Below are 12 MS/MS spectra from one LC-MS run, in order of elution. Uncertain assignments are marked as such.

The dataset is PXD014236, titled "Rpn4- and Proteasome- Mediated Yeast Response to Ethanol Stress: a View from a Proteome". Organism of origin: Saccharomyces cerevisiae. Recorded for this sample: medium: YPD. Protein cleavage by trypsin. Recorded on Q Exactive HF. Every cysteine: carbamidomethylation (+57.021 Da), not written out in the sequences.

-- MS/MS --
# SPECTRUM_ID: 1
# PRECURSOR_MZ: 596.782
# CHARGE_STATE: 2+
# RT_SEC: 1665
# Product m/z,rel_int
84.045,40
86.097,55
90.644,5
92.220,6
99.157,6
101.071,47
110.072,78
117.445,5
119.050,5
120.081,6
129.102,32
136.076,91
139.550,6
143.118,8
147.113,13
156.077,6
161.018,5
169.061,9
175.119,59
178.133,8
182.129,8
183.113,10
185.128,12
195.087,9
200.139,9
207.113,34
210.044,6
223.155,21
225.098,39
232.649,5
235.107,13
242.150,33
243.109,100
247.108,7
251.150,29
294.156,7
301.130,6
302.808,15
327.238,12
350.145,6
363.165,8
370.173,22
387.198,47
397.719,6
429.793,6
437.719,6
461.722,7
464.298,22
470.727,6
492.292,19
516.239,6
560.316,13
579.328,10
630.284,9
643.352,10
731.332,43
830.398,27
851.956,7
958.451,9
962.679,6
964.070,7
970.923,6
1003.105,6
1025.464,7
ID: YAQVTNEPDR (99%)
Fragment assignments: 84.045 -> imm. E-H2O, 101.071 -> imm. Q, 136.076 -> imm. Y, 175.119 -> y1, 207.113 -> a2, 235.107 -> b2, 363.165 -> b3, 370.173 -> y3-NH3, 387.198 -> y3, 470.727 -> y8-H2O++, 516.239 -> y4, 630.284 -> y5, 731.332 -> y6, 830.398 -> y7, 958.451 -> y8

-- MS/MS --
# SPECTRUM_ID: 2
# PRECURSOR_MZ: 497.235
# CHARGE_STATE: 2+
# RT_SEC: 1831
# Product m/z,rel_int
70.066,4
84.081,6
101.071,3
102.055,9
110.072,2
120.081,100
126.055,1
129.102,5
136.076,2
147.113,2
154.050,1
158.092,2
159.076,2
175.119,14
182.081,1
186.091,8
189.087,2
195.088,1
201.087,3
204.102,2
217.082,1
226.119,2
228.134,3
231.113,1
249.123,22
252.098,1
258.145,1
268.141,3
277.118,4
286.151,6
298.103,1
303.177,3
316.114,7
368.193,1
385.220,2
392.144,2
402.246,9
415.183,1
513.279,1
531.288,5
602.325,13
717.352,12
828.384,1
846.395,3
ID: FEDAEVQR (99%)
Fragment assignments: 101.071 -> imm. Q, 102.055 -> imm. E, 120.081 -> imm. F, 158.092 -> y1-NH3, 175.119 -> y1, 201.087 -> internal AE, 228.134 -> internal VQ, 249.123 -> a2, 277.118 -> b2, 286.151 -> y2-NH3, 298.103 -> internal EDA-H2O, 303.177 -> y2, 316.114 -> internal EDA, 385.220 -> y3-NH3, 392.144 -> b3, 402.246 -> y3, 415.183 -> internal DAEV, 513.279 -> y4-H2O, 531.288 -> y4, 602.325 -> y5, 717.352 -> y6, 828.384 -> y7-H2O, 846.395 -> y7

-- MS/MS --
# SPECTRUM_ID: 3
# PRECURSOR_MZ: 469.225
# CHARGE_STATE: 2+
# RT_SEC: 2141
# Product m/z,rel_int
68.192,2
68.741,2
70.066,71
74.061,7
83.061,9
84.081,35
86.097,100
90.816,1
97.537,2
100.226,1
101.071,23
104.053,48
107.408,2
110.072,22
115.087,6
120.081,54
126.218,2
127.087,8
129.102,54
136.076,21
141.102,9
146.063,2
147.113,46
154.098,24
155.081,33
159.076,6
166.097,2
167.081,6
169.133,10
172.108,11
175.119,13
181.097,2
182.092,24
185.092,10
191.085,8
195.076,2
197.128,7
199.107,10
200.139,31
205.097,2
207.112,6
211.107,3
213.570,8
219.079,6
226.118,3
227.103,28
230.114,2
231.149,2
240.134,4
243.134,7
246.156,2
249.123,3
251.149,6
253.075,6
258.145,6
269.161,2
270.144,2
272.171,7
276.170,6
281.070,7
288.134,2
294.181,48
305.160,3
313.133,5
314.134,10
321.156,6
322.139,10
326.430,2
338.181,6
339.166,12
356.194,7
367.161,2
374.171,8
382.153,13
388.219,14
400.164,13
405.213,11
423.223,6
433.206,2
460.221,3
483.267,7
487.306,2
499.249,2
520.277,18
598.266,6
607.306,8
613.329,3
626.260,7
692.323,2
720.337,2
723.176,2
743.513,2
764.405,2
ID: QAMSPEFK (85%)
Fragment assignments: 70.066 -> imm. P, 84.081 -> imm. K-NH3, 101.071 -> a1, 104.053 -> imm. M, 120.081 -> imm. F, 129.102 -> y1-H2O, 147.113 -> y1, 172.108 -> a2, 182.092 -> b2-H2O, 276.170 -> y2-H2O, 294.181 -> y2, 313.133 -> b3-H2O, 314.134 -> internal SPE, 374.171 -> internal PEF, 400.164 -> b4-H2O, 405.213 -> y3-H2O, 423.223 -> y3, 460.221 -> prec-H2O++, 520.277 -> y4, 607.306 -> y5, 626.260 -> b6-H2O, 720.337 -> y6-H2O

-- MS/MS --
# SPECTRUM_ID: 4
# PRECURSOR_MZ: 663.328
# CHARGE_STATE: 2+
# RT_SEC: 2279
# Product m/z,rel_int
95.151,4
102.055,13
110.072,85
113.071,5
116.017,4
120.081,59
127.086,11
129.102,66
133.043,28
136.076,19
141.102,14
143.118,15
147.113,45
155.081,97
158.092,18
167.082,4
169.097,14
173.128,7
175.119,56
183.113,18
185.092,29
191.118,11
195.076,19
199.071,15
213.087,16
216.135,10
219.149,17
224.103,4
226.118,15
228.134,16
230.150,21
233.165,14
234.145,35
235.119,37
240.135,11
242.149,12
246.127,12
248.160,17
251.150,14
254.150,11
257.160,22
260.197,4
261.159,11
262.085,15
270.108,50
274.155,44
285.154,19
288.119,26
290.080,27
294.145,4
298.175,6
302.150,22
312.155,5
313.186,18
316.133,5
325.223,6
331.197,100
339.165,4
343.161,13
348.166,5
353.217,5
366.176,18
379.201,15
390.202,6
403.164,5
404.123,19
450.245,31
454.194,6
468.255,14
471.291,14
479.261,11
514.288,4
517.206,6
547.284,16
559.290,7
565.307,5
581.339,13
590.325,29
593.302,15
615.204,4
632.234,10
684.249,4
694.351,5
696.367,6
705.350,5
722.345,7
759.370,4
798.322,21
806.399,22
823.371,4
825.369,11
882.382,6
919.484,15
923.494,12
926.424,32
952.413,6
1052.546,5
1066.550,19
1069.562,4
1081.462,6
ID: ICENLDIHPSK (99%)
Fragment assignments: 102.055 -> imm. E, 110.072 -> imm. H, 129.102 -> y1-H2O, 133.043 -> imm. C(cam), 147.113 -> y1, 216.135 -> y2-H2O, 234.145 -> y2, 246.127 -> a2, 313.186 -> y3-H2O, 331.197 -> y3, 343.161 -> internal NLD, 366.176 -> internal DIH, 403.164 -> b3, 404.123 -> internal CEN, 450.245 -> y4-H2O, 468.255 -> y4, 479.261 -> internal LDIH, 517.206 -> b4, 581.339 -> y5, 696.367 -> y6, 923.494 -> y8, 1052.546 -> y9

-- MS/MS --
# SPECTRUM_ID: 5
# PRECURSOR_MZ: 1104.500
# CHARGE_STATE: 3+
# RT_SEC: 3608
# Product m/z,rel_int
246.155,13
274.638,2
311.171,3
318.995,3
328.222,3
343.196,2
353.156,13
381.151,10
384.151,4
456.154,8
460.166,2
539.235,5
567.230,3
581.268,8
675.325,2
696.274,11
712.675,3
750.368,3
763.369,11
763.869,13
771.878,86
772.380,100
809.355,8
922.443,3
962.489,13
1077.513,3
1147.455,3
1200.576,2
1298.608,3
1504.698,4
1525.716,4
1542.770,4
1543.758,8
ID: GEGHWEILGVM(+15.99)PCMDPPRDDTAQTINEAR (35%) or GEGHWEILGVMPCM(+15.99)DPPRDDTAQTINEAR (25%)
Fragment assignments (best match): 246.155 -> y2, 353.156 -> a4, 381.151 -> b4, 539.235 -> a5, 567.230 -> b5, 696.274 -> b6, 809.355 -> b7, 922.443 -> b8

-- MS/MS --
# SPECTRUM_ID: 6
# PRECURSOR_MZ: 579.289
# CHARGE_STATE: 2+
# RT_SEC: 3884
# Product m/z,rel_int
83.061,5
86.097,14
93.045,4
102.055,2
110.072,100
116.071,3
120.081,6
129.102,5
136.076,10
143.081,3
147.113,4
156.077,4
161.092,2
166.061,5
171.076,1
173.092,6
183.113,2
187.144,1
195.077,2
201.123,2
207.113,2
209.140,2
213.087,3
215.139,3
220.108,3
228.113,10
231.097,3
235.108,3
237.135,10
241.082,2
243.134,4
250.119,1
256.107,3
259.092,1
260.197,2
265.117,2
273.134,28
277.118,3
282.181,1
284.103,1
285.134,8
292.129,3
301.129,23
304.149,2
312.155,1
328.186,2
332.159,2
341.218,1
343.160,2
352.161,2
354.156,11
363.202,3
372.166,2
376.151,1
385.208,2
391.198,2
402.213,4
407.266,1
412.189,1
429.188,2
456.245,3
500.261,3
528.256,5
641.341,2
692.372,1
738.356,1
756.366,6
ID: EEVETYFLK (90%)
Fragment assignments: 86.097 -> imm. L/I, 102.055 -> a1, 120.081 -> imm. F, 129.102 -> y1-H2O, 136.076 -> imm. Y, 147.113 -> y1, 231.097 -> a2, 241.082 -> b2-H2O, 259.092 -> b2, 260.197 -> y2, 407.266 -> y3

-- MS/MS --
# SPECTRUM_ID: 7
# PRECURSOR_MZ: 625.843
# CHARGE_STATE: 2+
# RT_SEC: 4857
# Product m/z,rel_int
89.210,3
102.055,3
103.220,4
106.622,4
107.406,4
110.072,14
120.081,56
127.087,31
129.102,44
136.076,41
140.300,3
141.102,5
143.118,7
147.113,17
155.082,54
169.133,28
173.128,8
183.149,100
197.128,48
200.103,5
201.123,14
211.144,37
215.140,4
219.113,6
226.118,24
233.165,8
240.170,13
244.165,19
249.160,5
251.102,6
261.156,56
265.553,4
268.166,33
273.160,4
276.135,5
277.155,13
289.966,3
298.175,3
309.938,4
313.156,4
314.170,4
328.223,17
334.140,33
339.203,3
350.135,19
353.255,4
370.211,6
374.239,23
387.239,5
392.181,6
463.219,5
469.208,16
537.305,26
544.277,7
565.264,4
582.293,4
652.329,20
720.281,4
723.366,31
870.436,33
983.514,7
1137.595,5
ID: IGPLFADYLNK (99%)
Fragment assignments: 120.081 -> imm. F, 129.102 -> y1-H2O, 136.076 -> imm. Y, 143.118 -> a2, 147.113 -> y1, 240.170 -> a3, 261.156 -> y2, 268.166 -> b3, 334.140 -> internal FAD, 350.135 -> internal ADY, 374.239 -> y3, 392.181 -> internal DYL, 463.219 -> internal ADYL, 537.305 -> y4, 544.277 -> internal PLFAD, 652.329 -> y5, 723.366 -> y6, 870.436 -> y7, 983.514 -> y8, 1137.595 -> y10

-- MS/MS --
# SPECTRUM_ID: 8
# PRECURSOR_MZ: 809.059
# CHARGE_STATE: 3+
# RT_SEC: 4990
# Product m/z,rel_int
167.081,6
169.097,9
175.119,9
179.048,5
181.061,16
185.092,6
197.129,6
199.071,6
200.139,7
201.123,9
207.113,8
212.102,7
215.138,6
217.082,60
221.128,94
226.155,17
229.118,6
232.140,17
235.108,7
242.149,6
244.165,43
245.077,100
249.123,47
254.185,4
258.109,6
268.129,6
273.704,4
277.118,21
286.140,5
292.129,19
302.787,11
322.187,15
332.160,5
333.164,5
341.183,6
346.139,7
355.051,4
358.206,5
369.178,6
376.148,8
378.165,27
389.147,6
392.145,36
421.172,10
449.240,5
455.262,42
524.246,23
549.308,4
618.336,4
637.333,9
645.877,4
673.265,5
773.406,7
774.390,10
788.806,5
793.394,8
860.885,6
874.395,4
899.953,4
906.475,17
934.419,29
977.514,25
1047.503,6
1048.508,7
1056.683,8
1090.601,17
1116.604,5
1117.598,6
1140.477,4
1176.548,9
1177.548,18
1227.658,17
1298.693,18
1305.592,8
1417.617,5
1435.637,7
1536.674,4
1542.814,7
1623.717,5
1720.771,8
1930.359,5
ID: DEFAYQEMIAHLALNSHPNPK (99%)
Fragment assignments: 217.082 -> a2, 226.155 -> y2-H2O, 244.165 -> y2, 245.077 -> b2, 322.187 -> internal IAH, 341.183 -> y3-NH3, 358.206 -> y3, 389.147 -> internal QEM, 392.145 -> b3, 421.172 -> internal YQE, 455.262 -> y4, 793.394 -> y7, 906.475 -> y8, 977.514 -> y9, 1090.601 -> y10, 1227.658 -> y11, 1298.693 -> y12, 1542.814 -> y14
Likely co-fragmented peptide: TFEVINPSTEEEICHIYEGR, charge 3, m/z 808.38; its peaks: 175.119 -> y1, 232.140 -> y2, 249.123 -> b2, 378.165 -> b3, 524.246 -> y4, 637.333 -> y5, 774.390 -> y6, 934.419 -> y7, 1047.503 -> y8, 1176.548 -> y9, 1305.592 -> y10

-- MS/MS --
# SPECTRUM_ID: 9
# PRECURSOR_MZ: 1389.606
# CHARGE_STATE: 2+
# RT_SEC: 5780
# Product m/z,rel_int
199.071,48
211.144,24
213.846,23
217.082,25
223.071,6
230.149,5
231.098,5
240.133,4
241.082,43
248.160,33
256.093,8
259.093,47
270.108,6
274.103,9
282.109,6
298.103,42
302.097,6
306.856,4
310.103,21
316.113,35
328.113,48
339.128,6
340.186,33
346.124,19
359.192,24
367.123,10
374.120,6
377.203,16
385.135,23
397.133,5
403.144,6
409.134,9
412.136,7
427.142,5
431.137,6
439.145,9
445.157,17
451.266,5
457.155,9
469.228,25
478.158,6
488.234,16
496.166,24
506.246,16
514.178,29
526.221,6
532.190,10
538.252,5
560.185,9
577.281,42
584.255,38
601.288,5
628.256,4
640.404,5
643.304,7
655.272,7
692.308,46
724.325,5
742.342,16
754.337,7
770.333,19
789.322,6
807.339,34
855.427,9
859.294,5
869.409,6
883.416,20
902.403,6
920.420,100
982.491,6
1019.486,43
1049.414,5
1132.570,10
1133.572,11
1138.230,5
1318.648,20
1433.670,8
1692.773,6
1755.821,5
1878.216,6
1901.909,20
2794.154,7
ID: ESEEGESEPIEEDWLVLDDAEETK (99%)
Fragment assignments: 199.071 -> b2-H2O, 211.144 -> internal PI, 217.082 -> b2, 230.149 -> y2-H2O, 231.098 -> internal ET, 241.082 -> internal EE-H2O, 248.160 -> y2, 256.093 -> internal GES-H2O, 259.093 -> internal EE, 274.103 -> internal GES, 298.103 -> internal EEG-H2O, 302.097 -> internal DDA, 316.113 -> internal EEG, 328.113 -> b3-H2O, 340.186 -> internal EPI, 346.124 -> b3, 359.192 -> y3-H2O, 374.120 -> internal EED, 377.203 -> y3, 403.144 -> internal SEEG, 431.137 -> internal DDAE, 445.157 -> internal EEGE, 457.155 -> b4-H2O, 469.228 -> internal EPIE, 488.234 -> y4-H2O, 506.246 -> y4, 514.178 -> b5-H2O, 532.190 -> b5, 577.281 -> y5, 584.255 -> internal PIEED, 692.308 -> y6, 770.333 -> internal PIEEDW, 789.322 -> y7-H2O, 807.339 -> y7, 859.294 -> b8-H2O, 902.403 -> y8-H2O, 920.420 -> y8, 1019.486 -> y9, 1132.570 -> y10, 1133.572 -> y10 isotope, 1318.648 -> y11, 1433.670 -> y12, 1901.909 -> y16

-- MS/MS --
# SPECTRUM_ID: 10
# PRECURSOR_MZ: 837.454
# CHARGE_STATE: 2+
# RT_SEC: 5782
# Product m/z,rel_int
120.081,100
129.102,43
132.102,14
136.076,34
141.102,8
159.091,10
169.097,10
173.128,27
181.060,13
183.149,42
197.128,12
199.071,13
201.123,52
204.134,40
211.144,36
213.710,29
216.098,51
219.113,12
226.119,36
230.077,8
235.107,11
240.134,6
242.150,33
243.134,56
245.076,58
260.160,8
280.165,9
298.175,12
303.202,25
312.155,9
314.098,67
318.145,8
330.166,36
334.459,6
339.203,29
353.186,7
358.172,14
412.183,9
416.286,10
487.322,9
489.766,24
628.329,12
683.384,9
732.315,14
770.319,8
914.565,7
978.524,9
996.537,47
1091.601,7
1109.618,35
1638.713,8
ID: DESLTVDNLSIAIVGK (85%)
Fragment assignments: 129.102 -> y1-H2O, 204.134 -> y2, 245.076 -> b2, 303.202 -> y3, 314.098 -> b3-H2O, 416.286 -> y4, 487.322 -> y5, 914.565 -> y9

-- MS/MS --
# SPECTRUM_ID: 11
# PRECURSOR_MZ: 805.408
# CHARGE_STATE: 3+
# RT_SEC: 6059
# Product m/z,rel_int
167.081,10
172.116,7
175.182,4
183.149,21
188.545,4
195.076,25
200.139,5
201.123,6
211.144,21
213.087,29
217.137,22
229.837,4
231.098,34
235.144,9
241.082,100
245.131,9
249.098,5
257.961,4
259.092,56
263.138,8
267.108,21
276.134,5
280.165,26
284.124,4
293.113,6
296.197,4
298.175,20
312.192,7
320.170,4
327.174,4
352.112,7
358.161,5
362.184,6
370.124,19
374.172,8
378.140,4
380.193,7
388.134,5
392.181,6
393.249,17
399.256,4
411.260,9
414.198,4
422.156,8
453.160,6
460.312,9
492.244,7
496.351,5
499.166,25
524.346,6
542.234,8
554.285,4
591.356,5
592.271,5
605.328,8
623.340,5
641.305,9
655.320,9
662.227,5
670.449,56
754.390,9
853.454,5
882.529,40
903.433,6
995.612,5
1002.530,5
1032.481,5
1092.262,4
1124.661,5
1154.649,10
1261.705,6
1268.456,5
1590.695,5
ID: EEEEYVVFQHEIPDPLSIIK (90%)
Fragment assignments: 183.149 -> internal IP-CO, 201.123 -> internal LS, 211.144 -> internal IP, 213.087 -> internal PD, 231.098 -> a2, 235.144 -> internal YV-CO, 241.082 -> b2-H2O, 249.098 -> internal HE-H2O, 259.092 -> b2, 263.138 -> internal YV, 267.108 -> internal HE, 276.134 -> internal FQ, 280.165 -> internal PLS-H2O, 293.113 -> internal EY, 298.175 -> internal PLS, 362.184 -> internal HEI-H2O, 370.124 -> b3-H2O, 374.172 -> internal EYV-H2O, 380.193 -> internal HEI, 388.134 -> b3, 392.181 -> internal EYV, 411.260 -> internal PLSI, 422.156 -> internal EEY, 460.312 -> y4, 499.166 -> b4-H2O, 524.346 -> internal PLSII, 542.234 -> internal FQHE, 623.340 -> internal PDPLSI, 662.227 -> b5-H2O, 670.449 -> y6, 882.529 -> y8, 995.612 -> y9, 1124.661 -> y10, 1261.705 -> y11

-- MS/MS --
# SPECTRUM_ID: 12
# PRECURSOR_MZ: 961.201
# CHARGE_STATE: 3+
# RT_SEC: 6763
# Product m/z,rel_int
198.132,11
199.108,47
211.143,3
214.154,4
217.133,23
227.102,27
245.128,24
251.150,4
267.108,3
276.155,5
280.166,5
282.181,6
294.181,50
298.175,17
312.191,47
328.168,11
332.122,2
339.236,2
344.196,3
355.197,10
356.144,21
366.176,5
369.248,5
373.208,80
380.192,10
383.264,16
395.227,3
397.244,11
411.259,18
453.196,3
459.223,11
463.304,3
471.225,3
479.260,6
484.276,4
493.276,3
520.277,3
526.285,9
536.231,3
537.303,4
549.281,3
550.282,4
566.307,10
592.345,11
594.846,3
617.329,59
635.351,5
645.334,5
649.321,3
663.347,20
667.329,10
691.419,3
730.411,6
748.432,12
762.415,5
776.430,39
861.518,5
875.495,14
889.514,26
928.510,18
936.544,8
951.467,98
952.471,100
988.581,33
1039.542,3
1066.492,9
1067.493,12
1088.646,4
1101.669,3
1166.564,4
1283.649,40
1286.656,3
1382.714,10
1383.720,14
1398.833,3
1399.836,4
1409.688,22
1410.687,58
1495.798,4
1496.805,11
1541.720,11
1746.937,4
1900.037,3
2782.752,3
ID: VTPTIVPSIVEHLIVPEEPTLPFPEK (85%)
Fragment assignments: 276.155 -> y2, 280.166 -> b3-H2O, 294.181 -> internal PTI-H2O, 298.175 -> b3, 312.191 -> internal PTI, 355.197 -> y3-H2O, 356.144 -> internal PEE, 366.176 -> internal VEH, 373.208 -> y3, 380.192 -> internal EHL, 397.244 -> internal IVPS, 411.259 -> internal PTIV, 453.196 -> internal PEEP, 463.304 -> internal HLIV, 471.225 -> internal PFPE, 479.260 -> internal IVEH, 493.276 -> internal EHLI, 520.277 -> y4, 526.285 -> internal PSIVE, 617.329 -> y5, 663.347 -> internal PSIVEH, 667.329 -> internal PEEPTL, 730.411 -> y6, 928.510 -> y8, 1039.542 -> y9-H2O, 1283.649 -> y11, 1382.714 -> y12, 1383.720 -> y12 isotope, 1495.798 -> y13